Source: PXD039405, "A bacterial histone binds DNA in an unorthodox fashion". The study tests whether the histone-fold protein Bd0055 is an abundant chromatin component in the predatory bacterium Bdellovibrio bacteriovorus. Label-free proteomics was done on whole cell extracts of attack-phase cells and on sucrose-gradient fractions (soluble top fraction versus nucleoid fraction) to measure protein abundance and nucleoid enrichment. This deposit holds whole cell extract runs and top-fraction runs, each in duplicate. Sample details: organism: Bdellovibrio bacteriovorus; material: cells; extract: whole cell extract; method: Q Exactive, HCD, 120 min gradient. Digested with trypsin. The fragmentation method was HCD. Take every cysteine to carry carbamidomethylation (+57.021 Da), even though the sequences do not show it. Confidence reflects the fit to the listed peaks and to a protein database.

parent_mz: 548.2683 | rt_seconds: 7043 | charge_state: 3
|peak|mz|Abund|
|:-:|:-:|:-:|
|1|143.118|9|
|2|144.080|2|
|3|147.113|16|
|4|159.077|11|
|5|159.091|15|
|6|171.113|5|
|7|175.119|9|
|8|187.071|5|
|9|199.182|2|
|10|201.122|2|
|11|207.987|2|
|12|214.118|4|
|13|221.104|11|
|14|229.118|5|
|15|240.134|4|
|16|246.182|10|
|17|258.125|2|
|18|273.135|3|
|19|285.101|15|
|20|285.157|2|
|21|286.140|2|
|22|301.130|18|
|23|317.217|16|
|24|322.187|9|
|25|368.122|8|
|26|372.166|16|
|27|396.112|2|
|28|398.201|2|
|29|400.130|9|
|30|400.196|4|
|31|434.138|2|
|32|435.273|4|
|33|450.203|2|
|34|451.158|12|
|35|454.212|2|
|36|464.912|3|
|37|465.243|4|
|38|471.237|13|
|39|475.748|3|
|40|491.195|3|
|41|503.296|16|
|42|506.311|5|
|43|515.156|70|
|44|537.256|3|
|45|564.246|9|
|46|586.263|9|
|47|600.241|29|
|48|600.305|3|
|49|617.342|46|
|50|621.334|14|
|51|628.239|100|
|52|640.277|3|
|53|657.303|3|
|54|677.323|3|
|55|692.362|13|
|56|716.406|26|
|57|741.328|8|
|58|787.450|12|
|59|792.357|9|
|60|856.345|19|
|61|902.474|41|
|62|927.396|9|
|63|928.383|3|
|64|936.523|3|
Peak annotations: b5 at 628.239, b4 at 515.156, y5 at 617.342, y8 at 902.474, a5 at 600.241, y6 at 716.406, b7 at 856.345, NW internal at 301.130, y1 at 147.113, y4 at 503.296, y3 at 317.217, NWA internal at 372.166, imm(W) at 159.091, b2 at 285.101, AVNW internal at 471.237, y7 at 787.450, b4-CH4SO at 451.158, b2-CH4SO at 221.104, DA-CO internal at 159.077, y2 at 246.182, AV-CO internal at 143.118, b3 at 400.130, b8 at 927.396, b7-CH4SO at 792.357, b5-CH4SO at 564.246, HDD internal at 368.122, b6 at 741.328, DA internal at 187.071, DL internal at 229.118, AV internal at 171.113, VNW internal at 400.196, VN internal at 214.118, y5-NH3 at 600.305, b6-CH4SO at 677.323, NW-CO internal at 273.135, DL-CO internal at 201.122, AVN internal at 285.157, WA internal at 258.125, DAV internal at 286.140
Proposed peptide: M(ox)HDDLIDAVNWAVK
Match probability: 99%
Theoretical neutral mass: 1641.7821 Da
Mass error: +0.6 ppm
Intensity explained: 85%
Backbone bonds with an ion: 12 of 13
Protein match: Dipeptidyl anminopeptidase (B9G79_06675, A0A1Z3N727)
Location: 466-479
Taxon: Bdellovibrio bacteriovorus
Stretches of unproven order: M1-H2